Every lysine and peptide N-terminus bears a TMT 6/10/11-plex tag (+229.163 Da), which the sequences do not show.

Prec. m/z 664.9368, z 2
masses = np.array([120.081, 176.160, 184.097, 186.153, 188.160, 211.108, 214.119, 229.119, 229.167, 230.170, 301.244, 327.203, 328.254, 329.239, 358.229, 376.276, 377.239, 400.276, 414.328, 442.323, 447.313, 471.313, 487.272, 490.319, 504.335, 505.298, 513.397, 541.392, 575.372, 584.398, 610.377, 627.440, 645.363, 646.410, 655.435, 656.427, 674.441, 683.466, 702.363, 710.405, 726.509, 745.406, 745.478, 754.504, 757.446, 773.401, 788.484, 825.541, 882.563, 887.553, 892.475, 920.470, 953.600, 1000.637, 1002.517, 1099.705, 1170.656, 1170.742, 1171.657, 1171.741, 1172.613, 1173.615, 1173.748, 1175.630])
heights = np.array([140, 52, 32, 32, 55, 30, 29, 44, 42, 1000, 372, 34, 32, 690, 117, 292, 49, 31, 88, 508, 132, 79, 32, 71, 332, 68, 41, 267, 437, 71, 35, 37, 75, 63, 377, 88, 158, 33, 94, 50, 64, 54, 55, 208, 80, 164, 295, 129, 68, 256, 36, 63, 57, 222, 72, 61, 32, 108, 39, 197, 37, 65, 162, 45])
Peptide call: VIVNVAGAK
Estimated confidence: 99%
Formula: C55[13C]8H111N13[15N]2O15; Monoisotopic mass: 1327.8593 Da; Precursor error: -0.2 ppm; Intensity explained: 70%; Order not shown by the fragments: none
Peak assignments:
mz,ion
376.276,y1+
447.313,y2+
504.335,y3+
575.372,y4+
674.441,y5+
788.484,y6+
887.553,y7+
1000.637,y8+
329.239,b1+
442.323,b2+
541.392,b3+
655.435,b4+
754.504,b5+
825.541,b6+
882.563,b7+
953.600,b8+
301.244,a1+
414.328,a2+
513.397,a3+
627.440,a4+
726.509,a5+
656.427,precursor-NH3++
214.119,VN internal
327.203,IVN internal
230.170,whole tag

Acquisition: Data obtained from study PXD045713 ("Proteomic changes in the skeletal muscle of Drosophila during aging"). Material from Drosophila melanogaster was analysed. Conditions of this sample: run type: fraction series; strain: w1118; material: thorax (skeletal muscle), male; mixed conditions: age 1 week and 8 weeks; fraction: 11. Protease used: trypsin. Acquired on Orbitrap Fusion with HCD.